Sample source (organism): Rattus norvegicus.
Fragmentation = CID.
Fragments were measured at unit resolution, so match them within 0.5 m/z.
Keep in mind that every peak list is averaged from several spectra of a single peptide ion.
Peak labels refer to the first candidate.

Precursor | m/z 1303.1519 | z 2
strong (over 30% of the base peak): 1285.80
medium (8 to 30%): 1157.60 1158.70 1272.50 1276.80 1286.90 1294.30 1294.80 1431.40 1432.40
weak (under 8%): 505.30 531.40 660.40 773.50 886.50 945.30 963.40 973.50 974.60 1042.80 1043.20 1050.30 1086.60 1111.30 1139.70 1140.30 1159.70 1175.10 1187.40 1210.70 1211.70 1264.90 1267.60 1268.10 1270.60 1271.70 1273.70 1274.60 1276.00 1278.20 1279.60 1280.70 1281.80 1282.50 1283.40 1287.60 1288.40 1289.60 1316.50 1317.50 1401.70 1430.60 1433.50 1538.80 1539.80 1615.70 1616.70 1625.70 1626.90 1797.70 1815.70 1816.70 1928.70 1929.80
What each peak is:
531.40: y5
660.40: y6
773.50: y7
886.50: y8
973.50: y9
1086.60: y10
1157.60: y11
1272.50: y12
1401.70: y13
1538.80: y14
1625.70: y15
1175.10: y24^2+
1210.70: y25^2+
963.40: b12-NH3
1050.30: b13-NH3
1187.40: b14-NH3
1316.50: b15-NH3
1430.60: b16-H2O
1431.40: b16-NH3
1615.70: b18-NH3
1815.70: b20-NH3
1928.70: b21-NH3
1294.30: precursor-H2O^2+
974.60: y9 iso1
1158.70: y11 iso1
1273.70: y12 iso1
1317.50: b15-NH3 iso1
1432.40: b16-NH3 iso1
1539.80: y14 iso1
1616.70: b18-NH3 iso1
1816.70: b20-NH3 iso1
1929.80: b21-NH3 iso1
ID: QGAAGHGGGSSLSHEDALSLLEGLVSR
How sure: secure, 99%
Competing matches: none in contention
Molecular formula: C108H177N35O40 | Theoretical neutral mass: 2604.2892 Da | Matched intensity: 45% | Backbone bonds with an ion: 13 of 26 | Residues the ladder does not order: Q1-G2, A4-L12, G23-R27